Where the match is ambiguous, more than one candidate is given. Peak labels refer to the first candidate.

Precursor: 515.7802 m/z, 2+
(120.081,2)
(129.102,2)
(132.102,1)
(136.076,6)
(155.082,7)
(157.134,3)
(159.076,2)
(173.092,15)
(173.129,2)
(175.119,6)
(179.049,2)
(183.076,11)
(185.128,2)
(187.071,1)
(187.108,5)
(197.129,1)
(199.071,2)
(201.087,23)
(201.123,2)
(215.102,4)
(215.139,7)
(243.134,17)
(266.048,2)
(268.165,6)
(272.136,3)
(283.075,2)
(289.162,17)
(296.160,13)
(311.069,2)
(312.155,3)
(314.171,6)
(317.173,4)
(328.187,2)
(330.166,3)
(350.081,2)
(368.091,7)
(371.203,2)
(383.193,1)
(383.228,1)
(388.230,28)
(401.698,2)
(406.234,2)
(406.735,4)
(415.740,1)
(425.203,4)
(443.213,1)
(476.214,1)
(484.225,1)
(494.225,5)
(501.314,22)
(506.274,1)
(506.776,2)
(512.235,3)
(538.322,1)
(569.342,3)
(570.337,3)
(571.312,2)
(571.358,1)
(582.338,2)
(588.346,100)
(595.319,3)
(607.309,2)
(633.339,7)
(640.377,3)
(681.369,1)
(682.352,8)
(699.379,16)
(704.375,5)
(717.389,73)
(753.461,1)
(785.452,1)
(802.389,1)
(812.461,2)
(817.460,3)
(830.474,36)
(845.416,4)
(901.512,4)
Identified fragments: 157.134 -> AL-CO internal; 173.092 -> a2; 173.129 -> SL-CO internal; 175.119 -> y1; 183.076 -> b2-H2O; 185.128 -> AL internal; 201.087 -> b2; 201.123 -> SL internal; 215.139 -> LE-CO internal; 243.134 -> LE internal; 272.136 -> y2-NH3; 289.162 -> y2; 296.160 -> b3-H2O; 312.155 -> LES-H2O internal; 314.171 -> b3; 330.166 -> LES internal; 371.203 -> y3-NH3; 388.230 -> y3; 406.735 -> y7-H2O++; 415.740 -> y7++; 425.203 -> b4-H2O; 443.213 -> b4; 501.314 -> y4; 506.776 -> parent-H2O++; 512.235 -> b5-H2O; 570.337 -> y5-H2O; 588.346 -> y5; 699.379 -> y6-H2O; 717.389 -> y6; 812.461 -> y7-H2O; 830.474 -> y7; 901.512 -> y8
Assignment: EALESLVNR (confidence 99%)
Formula: C43H75N13O16; Share of listed intensity explained: 78%; Protein match: Inverted formin-2 (INF2, Q27J81); Residues: 313-321; Organism: Homo sapiens

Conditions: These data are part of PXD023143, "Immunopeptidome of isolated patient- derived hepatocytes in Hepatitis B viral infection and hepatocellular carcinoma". Sample from Homo sapiens. Enzyme field: none; sample not digested. Tandem mass spectra were obtained on Orbitrap Fusion Lumos by means of HCD fragmentation.